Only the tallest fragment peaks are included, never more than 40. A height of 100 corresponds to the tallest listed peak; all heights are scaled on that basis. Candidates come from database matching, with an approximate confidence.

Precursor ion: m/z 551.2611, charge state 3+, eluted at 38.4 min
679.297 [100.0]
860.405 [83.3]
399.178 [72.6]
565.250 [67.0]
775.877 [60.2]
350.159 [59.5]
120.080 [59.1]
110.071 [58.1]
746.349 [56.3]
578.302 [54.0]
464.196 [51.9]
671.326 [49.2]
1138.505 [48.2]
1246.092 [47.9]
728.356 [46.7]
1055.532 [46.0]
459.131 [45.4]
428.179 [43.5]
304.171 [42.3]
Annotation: 350.159 y3, 464.196 y4, 565.250 y5, 679.297 y6, 399.178 b3, 746.349 b6, 860.405 b7, 728.356 b6-H2O, 110.071 imm H, 120.080 imm F
Candidate sequences:
1. FNHFSLNLNTNHGH | 99%
Mods: none
Matched intensity: 60%
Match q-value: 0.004
Protein: Glucose-6-phosphate isomerase (Gpi, Q6P6V0)
Location: 37-50
Cleavage: one end was not made by the enzyme

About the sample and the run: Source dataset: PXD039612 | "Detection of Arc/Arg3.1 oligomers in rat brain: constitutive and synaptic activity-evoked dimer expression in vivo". Species: Rattus norvegicus. Protein digestion was performed with trypsin. Measured on Orbitrap Exploris 480 (HCD).